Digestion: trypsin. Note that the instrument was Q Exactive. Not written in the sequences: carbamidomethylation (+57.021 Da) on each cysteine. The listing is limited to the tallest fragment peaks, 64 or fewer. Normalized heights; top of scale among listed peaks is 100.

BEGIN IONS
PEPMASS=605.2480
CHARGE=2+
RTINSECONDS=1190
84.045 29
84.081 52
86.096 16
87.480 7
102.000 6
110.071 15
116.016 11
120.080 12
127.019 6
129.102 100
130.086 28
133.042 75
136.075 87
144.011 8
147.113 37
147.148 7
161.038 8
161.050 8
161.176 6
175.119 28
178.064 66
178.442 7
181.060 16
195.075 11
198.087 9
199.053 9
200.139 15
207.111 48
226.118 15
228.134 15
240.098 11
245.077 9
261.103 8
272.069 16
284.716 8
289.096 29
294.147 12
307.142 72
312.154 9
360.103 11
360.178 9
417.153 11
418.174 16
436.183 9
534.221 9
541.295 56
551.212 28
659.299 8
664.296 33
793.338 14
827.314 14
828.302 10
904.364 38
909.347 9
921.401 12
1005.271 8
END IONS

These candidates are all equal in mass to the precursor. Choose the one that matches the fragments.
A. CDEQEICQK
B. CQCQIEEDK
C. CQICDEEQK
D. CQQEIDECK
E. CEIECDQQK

CQQEIDECK (D). Series b and y, matched ions: 1 for A, 3 for B, 3 for C, 9 for D and 1 for E.

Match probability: 0.99
Peak assignments:
| m/z | ion |
|---|---|
| 84.05 | imm E-H2O |
| 84.08 | imm K-NH3 |
| 86.10 | imm L/I |
| 129.10 | y1-H2O |
| 130.09 | y1-NH3 |
| 133.04 | a1 |
| 147.11 | y1 |
| 261.10 | a2 |
| 272.07 | b2-NH3 |
| 289.10 | b2 |
| 307.14 | y2 |
| 417.15 | b3 |
| 418.17 | y3-H2O |
| 436.18 | y3 |
| 551.21 | y4 |
| 664.30 | y5 |
| 793.34 | y6 |
| 904.36 | y7-NH3 |
| 921.40 | y7 |